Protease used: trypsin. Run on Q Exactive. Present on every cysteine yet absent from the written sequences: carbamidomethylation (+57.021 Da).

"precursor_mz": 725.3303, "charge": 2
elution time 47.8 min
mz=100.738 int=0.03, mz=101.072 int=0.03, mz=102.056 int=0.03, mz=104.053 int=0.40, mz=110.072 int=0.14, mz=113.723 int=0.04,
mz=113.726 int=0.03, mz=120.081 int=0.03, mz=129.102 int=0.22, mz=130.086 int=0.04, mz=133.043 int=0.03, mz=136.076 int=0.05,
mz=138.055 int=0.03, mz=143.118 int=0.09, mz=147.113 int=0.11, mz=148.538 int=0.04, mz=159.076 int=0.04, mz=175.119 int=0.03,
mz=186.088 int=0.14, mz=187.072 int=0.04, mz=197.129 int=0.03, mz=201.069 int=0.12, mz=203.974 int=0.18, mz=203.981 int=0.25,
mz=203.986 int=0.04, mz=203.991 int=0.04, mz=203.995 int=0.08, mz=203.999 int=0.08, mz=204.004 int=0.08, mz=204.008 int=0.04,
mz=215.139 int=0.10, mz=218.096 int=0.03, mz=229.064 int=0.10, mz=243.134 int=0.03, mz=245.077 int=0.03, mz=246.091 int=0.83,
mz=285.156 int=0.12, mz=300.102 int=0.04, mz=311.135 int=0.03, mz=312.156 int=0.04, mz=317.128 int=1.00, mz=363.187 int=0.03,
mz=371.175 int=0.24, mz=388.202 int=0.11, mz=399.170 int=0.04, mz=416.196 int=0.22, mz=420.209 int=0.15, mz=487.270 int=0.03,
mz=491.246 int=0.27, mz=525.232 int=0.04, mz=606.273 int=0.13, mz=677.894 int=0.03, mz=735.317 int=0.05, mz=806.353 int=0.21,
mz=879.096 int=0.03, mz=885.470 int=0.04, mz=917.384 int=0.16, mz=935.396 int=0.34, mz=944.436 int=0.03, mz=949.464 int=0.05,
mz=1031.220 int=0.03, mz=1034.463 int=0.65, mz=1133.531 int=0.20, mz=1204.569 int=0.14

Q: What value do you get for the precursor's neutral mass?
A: 1448.646 Da, which is the difference m/z − 1.00728 multiplied by 2.

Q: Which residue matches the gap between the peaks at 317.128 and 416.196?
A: The spacing of 99.068 matches valine (V), whose residue mass is 99.068.

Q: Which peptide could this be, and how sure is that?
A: MNAVVEAEDAGSEK
Assignment confidence: 99%
Other possibilities: none

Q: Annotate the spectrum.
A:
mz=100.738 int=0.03 [?], mz=101.072 int=0.03 [?], mz=102.056 int=0.03 [immonium E], mz=104.053 int=0.40 [immonium M], mz=110.072 int=0.14 [?], mz=113.723 int=0.04 [?],
mz=113.726 int=0.03 [?], mz=120.081 int=0.03 [?], mz=129.102 int=0.22 [y1-H2O], mz=130.086 int=0.04 [y1-NH3], mz=133.043 int=0.03 [?], mz=136.076 int=0.05 [?],
mz=138.055 int=0.03 [?], mz=143.118 int=0.09 [?], mz=147.113 int=0.11 [y1], mz=148.538 int=0.04 [?], mz=159.076 int=0.04 [int(DA-CO)], mz=175.119 int=0.03 [?],
mz=186.088 int=0.14 [int(NA)], mz=187.072 int=0.04 [int(DA)], mz=197.129 int=0.03 [?], mz=201.069 int=0.12 [?], mz=203.974 int=0.18 [?], mz=203.981 int=0.25 [?],
mz=203.986 int=0.04 [?], mz=203.991 int=0.04 [?], mz=203.995 int=0.08 [?], mz=203.999 int=0.08 [?], mz=204.004 int=0.08 [?], mz=204.008 int=0.04 [?],
mz=215.139 int=0.10 [?], mz=218.096 int=0.03 [a2], mz=229.064 int=0.10 [b2-NH3], mz=243.134 int=0.03 [?], mz=245.077 int=0.03 [int(ED)], mz=246.091 int=0.83 [b2],
mz=285.156 int=0.12 [int(NAV)], mz=300.102 int=0.04 [b3-NH3], mz=311.135 int=0.03 [?], mz=312.156 int=0.04 [?], mz=317.128 int=1.00 [b3], mz=363.187 int=0.03 [y3],
mz=371.175 int=0.24 [?], mz=388.202 int=0.11 [a4], mz=399.170 int=0.04 [b4-NH3], mz=416.196 int=0.22 [b4], mz=420.209 int=0.15 [y4], mz=487.270 int=0.03 [?],
mz=491.246 int=0.27 [y5], mz=525.232 int=0.04 [?], mz=606.273 int=0.13 [y6], mz=677.894 int=0.03 [?], mz=735.317 int=0.05 [y7], mz=806.353 int=0.21 [y8],
mz=879.096 int=0.03 [?], mz=885.470 int=0.04 [?], mz=917.384 int=0.16 [y9-H2O], mz=935.396 int=0.34 [y9], mz=944.436 int=0.03 [?], mz=949.464 int=0.05 [?],
mz=1031.220 int=0.03 [?], mz=1034.463 int=0.65 [y10], mz=1133.531 int=0.20 [y11], mz=1204.569 int=0.14 [y12]

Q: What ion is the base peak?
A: The ion b3 accounts for m/z 317.128: the first 3 residues (MNA), charge 1+.

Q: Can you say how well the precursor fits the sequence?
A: The expected m/z is 725.3299, making the error +0.5 ppm.

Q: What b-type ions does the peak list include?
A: b2, b3 and b4.

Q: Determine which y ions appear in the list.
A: y1, y3, y4, y5, y6, y7, y8, y9, y10, y11 and y12.